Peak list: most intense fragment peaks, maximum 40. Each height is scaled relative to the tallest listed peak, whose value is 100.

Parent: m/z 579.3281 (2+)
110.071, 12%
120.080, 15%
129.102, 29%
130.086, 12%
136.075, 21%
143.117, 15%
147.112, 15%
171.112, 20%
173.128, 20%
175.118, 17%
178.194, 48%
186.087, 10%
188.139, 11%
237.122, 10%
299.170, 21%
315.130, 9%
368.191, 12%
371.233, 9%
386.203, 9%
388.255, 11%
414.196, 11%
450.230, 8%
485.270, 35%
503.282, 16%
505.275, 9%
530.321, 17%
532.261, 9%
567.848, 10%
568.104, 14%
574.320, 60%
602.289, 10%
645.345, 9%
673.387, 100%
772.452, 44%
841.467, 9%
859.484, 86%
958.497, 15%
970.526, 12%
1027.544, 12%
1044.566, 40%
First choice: LGQSVVADQLK
Confidence in the match: very high, 99%
Lower-ranked matches: none close
PTMs: none
Precursor mass error: -3.1 ppm
Backbone bonds with an ion: 9 of 10
Source protein: Adenylate cyclase type 9 (ADCY9, O60503)
Species: Homo sapiens
Precursor neutral mass: 1156.642 Da
Marked peaks: [(129.10, "y(1)-H2O"), (130.09, "y(1)-NH3"), (143.12, "a(2)"), (147.11, "y(1)"), (171.11, "b(2)"), (186.09, "internal-GQ"), (299.17, "b(3)"), (315.13, "internal-ADQ"), (368.19, "b(4)-H2O"), (386.20, "b(4)"), (388.26, "y(3)"), (414.20, "internal-VADQ"), (485.27, "b(5)"), (503.28, "y(4)"), (574.32, "y(5)"), (673.39, "y(6)"), (772.45, "y(7)"), (841.47, "y(8)-H2O"), (859.48, "y(8)"), (970.53, "y(9)-NH3"), (1027.54, "y(10)-NH3"), (1044.57, "y(10)")]

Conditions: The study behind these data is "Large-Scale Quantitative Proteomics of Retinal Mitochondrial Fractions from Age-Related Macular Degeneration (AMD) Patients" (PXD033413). The analysed material came from Homo sapiens. The sample: material: retinal pigment epithelium, organelle-enriched fraction; clinical group: early AMD (Minnesota Grading System stage 2). Digestion of the proteins employed trypsin. Instrument: Orbitrap Fusion Lumos.